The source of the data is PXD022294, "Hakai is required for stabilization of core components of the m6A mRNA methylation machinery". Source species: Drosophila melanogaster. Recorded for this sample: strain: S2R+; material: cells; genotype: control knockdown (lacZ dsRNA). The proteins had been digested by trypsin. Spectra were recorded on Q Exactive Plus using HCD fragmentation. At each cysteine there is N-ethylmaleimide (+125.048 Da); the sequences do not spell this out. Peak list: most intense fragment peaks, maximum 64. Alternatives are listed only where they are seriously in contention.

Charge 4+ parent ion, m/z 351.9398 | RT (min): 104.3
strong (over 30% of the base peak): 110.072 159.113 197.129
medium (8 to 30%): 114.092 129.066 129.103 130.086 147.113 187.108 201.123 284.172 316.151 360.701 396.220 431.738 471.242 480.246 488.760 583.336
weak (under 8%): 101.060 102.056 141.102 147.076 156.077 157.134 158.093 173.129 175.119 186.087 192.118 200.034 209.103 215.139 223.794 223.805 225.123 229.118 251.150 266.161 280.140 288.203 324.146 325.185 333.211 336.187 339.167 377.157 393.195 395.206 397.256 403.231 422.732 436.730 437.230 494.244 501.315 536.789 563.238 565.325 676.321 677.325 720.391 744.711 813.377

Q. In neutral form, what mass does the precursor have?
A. 1403.730 Da, from (m/z − 1.00728) × 4.

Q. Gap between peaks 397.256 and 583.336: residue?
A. Observed difference: 186.080. Matching residue: tryptophan (W). Residue mass: 186.079.

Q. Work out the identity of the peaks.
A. y1 +K 147.113, y2 +H 284.172, y3 +I 397.256, y4 +W 583.336, y5 +H 720.391, y5^2 360.701, y6^2 +A 396.220, y7^2 +A 431.738, y8^2 +N 488.760, b2 +SV 187.108, b3 +E 316.151, y1-H2O 129.103, y1-NH3 130.086, y2-H2O 266.161, y4-H2O 565.325, y8-NH3^2 480.246, y9-NH3^2 536.789, a2 159.113, int. NA-CO 158.093, int. NA 186.087, int. VE-CO 201.123, int. AH 209.103, int. VE 229.118, int. IH 251.150, int. AAH 280.140, int. HW 324.146, int. HWI 437.230, immonium E 102.056, immonium H 110.072

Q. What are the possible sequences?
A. SVEINAAHWIHK (confident)

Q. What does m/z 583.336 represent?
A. That peak, m/z 583.336, is y4: the last 4 residues (WIHK), charge 1+.

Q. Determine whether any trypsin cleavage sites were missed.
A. None were missed.

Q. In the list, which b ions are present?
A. b2 and b3.